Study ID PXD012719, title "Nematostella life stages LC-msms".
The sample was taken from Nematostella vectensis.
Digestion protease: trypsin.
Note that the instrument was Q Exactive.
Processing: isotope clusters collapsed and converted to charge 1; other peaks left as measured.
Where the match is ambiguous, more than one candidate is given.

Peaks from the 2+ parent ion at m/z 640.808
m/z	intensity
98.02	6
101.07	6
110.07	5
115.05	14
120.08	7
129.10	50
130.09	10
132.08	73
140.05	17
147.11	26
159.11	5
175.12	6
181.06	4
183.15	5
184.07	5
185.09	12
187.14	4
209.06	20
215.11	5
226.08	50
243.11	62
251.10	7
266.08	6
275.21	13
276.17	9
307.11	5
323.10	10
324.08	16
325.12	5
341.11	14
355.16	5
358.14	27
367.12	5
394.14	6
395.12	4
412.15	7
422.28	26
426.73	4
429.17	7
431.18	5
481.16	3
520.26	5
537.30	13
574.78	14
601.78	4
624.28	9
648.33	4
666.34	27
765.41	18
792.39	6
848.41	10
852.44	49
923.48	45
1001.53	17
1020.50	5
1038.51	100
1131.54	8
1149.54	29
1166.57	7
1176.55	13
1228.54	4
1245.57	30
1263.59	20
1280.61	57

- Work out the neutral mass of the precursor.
  Neutral mass: 1279.601 Da; formula: (m/z − 1.00728) × 2.

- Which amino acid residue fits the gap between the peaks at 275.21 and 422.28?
  The gap amounts to 147.07; the matching residue is phenylalanine (F) at residue mass 147.07.

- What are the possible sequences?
  #1 NQDASVEDFKK, 0.99

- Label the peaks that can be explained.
  147.11 -> y1; 275.21 -> y2; 422.28 -> y3; 537.30 -> y4; 666.34 -> y5; 765.41 -> y6; 852.44 -> y7; 426.73 -> y7²⁺; 923.48 -> y8; 1038.51 -> y9; 1166.57 -> y10; 243.11 -> b2; 358.14 -> b3; 429.17 -> b4; 129.10 -> y1-H2O; 130.09 -> y1-NH3; 648.33 -> y5-H2O; 1020.50 -> y9-H2O; 1149.54 -> y10-NH3; 574.78 -> y10-H2O²⁺; 226.08 -> b2-NH3; 341.11 -> b3-NH3; 412.15 -> b4-NH3; 215.11 -> a2; 1280.61 -> prec; 276.17 -> int(FK); 431.18 -> int(SVED); 101.07 -> imm(Q); 120.08 -> imm(F)

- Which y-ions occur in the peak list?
  y1, y2, y3, y4, y5, y6, y7, y8, y9 and y10.

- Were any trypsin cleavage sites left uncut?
  The peptide has 1, after K10.